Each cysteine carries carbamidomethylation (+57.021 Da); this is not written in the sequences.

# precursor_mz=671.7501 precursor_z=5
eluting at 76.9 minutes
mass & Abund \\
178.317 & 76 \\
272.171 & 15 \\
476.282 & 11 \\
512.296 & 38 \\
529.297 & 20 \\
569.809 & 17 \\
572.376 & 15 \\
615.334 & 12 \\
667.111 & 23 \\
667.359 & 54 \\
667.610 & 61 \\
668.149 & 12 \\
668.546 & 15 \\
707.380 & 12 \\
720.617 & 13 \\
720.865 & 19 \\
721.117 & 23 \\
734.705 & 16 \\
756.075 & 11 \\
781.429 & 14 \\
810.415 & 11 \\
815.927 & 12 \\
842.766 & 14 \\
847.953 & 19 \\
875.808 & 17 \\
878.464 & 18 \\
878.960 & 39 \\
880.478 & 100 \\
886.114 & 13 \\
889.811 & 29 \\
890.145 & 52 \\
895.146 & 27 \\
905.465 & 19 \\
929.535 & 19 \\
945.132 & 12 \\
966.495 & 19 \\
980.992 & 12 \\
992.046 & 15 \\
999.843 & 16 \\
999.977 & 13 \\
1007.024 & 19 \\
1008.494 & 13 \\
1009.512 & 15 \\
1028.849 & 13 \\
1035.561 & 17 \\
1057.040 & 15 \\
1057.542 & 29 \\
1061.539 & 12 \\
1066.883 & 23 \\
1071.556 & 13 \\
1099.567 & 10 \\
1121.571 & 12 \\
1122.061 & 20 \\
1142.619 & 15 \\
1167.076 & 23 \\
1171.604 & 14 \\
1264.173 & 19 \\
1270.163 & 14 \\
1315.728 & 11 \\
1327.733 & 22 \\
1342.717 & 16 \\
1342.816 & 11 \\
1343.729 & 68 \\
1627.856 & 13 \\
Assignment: RVIHVYTHDSIGLGEDGPTHQPVEQLTSLR
Probability correct: 0.90
Could also be: none close
Mods: none
Elemental formula: C146H232N44O47
Monoisotopic mass: 3353.7117 Da
Intensity explained: 20%
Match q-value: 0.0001
Fragment ions:
476.282: y4
1066.883: y29+++
980.992: z18++
1009.512: z19++
1167.076: z22++
945.132: z26+++
1061.539: z29+++
512.296: c8++
569.809: c9++
847.953: c15++
905.465: c16++
734.705: c20+++
842.766: c23+++
999.843: c27+++
1028.849: c28+++
668.149: precursor-H2O^5

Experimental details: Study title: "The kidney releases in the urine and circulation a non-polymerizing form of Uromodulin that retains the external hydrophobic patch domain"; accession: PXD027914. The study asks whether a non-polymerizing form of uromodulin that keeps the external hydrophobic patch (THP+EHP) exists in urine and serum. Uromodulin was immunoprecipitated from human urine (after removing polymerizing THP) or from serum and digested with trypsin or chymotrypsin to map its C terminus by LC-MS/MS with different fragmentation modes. Conditions of this sample: organism: Homo sapiens; method: Orbitrap Fusion Lumos, trypsin digest, EThcD. Proteins were digested with trypsin. Fragmentation mode: EThcD.